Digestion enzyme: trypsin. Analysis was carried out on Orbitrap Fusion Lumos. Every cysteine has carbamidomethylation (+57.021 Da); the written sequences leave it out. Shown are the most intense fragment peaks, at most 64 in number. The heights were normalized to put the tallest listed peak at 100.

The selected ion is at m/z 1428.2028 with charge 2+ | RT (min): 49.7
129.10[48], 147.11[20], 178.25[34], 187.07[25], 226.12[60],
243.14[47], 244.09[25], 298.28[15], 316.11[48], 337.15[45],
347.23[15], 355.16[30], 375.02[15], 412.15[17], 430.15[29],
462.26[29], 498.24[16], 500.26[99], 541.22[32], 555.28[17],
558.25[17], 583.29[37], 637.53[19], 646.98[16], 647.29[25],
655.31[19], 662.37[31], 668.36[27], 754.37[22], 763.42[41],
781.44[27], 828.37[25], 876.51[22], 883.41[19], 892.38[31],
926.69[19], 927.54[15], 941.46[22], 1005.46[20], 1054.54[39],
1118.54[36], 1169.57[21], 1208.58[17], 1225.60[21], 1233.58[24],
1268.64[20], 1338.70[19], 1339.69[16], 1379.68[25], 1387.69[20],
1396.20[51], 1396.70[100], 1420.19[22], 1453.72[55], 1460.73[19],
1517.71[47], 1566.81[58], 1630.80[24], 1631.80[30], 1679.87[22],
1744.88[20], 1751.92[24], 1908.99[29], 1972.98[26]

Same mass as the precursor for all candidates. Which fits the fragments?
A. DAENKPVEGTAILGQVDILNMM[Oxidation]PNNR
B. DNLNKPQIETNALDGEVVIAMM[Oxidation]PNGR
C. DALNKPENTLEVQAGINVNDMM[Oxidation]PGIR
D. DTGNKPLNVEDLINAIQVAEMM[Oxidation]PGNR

It's A: DAENKPVEGTAILGQVDILNMM[Oxidation]PNNR. Matching b and y ions: 18 for A, 1 for B, 3 for C and 0 for D.

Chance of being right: 0.90
Lower-ranked matches: DAENKPVEGTAILGQVDILNM[Oxidation]MPNNR (confidence 0.10)
Fragment matches for the first candidate: {"500.26": "y4", "647.29": "y5", "892.38": "y7", "1005.46": "y8", "1118.54": "y9", "1233.58": "y10", "1517.71": "y13", "1630.80": "y14", "1972.98": "y18", "187.07": "b2", "316.11": "b3", "430.15": "b4", "558.25": "b5", "655.31": "b6", "754.37": "b7", "883.41": "b8", "1225.60": "b12", "1338.70": "b13", "583.29": "y5-CH4SO", "828.37": "y7-CH4SO", "941.46": "y8-CH4SO", "1054.54": "y9-CH4SO", "1268.64": "y11-CH4SO", "1396.70": "y12-CH4SO", "1453.72": "y13-CH4SO", "1566.81": "y14-CH4SO", "1908.99": "y18-CH4SO", "412.15": "b4-H2O", "541.22": "b5-NH3", "1208.58": "b12-NH3", "1169.57": "b22-H2O++", "1396.20": "prec-CH4SO++", "555.28": "internal PVEGTA", "1631.80": "y14 isotope"}